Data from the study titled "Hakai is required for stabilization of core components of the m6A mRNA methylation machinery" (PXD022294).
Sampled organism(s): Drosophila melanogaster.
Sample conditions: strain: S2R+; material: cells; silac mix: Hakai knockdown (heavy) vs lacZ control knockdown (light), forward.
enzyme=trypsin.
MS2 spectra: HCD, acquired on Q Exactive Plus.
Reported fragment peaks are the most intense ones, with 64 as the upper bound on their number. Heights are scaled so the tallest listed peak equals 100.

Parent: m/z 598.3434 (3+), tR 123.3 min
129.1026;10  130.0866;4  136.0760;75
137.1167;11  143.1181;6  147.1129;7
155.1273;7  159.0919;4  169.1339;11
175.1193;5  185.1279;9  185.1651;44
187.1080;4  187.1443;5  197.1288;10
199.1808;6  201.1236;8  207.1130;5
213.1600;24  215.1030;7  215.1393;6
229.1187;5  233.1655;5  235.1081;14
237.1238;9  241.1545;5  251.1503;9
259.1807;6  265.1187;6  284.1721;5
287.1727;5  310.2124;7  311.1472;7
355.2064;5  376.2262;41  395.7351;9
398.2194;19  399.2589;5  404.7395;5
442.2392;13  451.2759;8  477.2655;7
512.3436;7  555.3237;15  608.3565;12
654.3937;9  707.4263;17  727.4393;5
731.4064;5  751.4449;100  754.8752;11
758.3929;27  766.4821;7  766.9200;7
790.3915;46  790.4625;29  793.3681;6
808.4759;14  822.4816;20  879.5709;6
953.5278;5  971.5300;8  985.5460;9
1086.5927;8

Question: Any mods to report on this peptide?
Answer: Yes, modified as follows: a heavy SILAC label on K16.

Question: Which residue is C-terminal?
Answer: K (lysine).

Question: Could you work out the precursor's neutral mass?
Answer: The calculation (m/z − 1.00728) × 3 returns 1792.008 Da.

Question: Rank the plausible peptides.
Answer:
#1 IHFPLVTYAPVISAEK(+8): 99%

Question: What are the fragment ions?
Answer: 155.1273 [y1+], 284.1721 [y2+], 355.2064 [y3+], 442.2392 [y4+], 555.3237 [y5+], 654.3937 [y6+], 751.4449 [y7+], 376.2262 [y7++], 822.4816 [y8+], 985.5460 [y9+], 1086.5927 [y10+], 251.1503 [b2+], 398.2194 [b3+], 608.3565 [b5+], 707.4263 [b6+], 808.4759 [b7+], 404.7395 [b7++], 971.5300 [b8+], 137.1167 [y1-H2O+], 477.2655 [b4-H2O+], 790.4625 [b7-H2O+], 395.7351 [b7-H2O++], 953.5278 [b8-H2O+], 169.1339 [int. PV-CO], 185.1651 [int. LV-CO], 197.1288 [int. PV], 201.1236 [int. VT], 207.1130 [int. YA-CO], 213.1600 [int. LV], 235.1081 [int. YA], 237.1238 [int. TY-CO], 265.1187 [int. TY], 310.2124 [int. PLV], 136.0760 [immonium Y]

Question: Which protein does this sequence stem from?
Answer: Tubulin alpha-3 chain (alphaTub84D, P06605), residues 265 to 280; it is shared, with other genes numbering 9.

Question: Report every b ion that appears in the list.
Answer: b2, b3, b5, b6, b7 and b8.

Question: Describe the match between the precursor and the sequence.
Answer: The error is +3.9 ppm, given a calculated m/z of 598.3411.